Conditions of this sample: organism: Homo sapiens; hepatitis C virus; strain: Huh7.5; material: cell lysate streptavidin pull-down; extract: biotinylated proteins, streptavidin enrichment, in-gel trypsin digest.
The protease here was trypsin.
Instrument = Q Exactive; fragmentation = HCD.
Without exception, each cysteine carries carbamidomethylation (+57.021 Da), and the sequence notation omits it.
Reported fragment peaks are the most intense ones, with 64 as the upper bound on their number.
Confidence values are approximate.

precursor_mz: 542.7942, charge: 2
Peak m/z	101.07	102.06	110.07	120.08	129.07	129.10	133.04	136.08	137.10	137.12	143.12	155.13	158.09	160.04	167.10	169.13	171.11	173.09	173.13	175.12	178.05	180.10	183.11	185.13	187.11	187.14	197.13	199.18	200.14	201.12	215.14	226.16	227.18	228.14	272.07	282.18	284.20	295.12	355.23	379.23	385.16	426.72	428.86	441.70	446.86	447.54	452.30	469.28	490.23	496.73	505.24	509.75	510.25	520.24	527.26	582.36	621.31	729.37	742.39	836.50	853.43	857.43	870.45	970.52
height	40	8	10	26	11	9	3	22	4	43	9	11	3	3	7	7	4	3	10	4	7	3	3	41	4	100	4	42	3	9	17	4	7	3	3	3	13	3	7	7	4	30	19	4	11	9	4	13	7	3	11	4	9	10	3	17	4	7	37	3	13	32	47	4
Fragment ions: 185.13 = y_1, 284.20 = y_2, 355.23 = y_3, 469.28 = y_4, 582.36 = y_5, 742.39 = y_6, 870.45 = y_7, 215.14 = b_2, 853.43 = y_7-NH3, 197.13 = b_2-H2O, 187.14 = a_2, 101.07 = imm Q, 133.04 = imm C(cam)
Proposed sequence: TLQCLNAVR[Label:13C(6)15N(4)], 99%
Mods: a heavy SILAC label on R9
Molecular formula: C38[13C]6H79N11[15N]4O14S
Calculated mass: 1083.5734 Da
Precursor error: +0.4 ppm
Backbone bonds with an ion: 7 of 8
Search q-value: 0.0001